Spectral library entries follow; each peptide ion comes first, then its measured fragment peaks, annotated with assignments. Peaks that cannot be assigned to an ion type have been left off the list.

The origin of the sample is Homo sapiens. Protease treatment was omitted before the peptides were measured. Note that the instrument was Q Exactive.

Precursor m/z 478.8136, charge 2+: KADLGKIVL
132.102   142 "y1+"
200.139   71 "b2+"
213.160   148 "y2-H2O+"
231.170   437 "y2+"
297.156   71 "b3-H2O+"
298.140   87 "b3-NH3+"
299.208   91 "internal LGK"
315.166   124 "b3+"
363.729   184 "b7++"
398.275   105 "internal GKIV"
404.749   163 "b8-NH3++"
412.293   80 "internal LGKI"
414.236   61 "internal DLGK"
428.250   109 "b4+"
485.272   266 "b5+"
529.371   138 "y5+"
596.342   111 "b6-NH3+"
613.369   933 "b6+"
642.457   108 "y6+"
708.440   999 "b7-H2O+"
726.452   719 "b7+"
757.483   141 "y7+"
828.523   309 "y8+"
956.614   990 "precursor+"
ID confidence: 0.99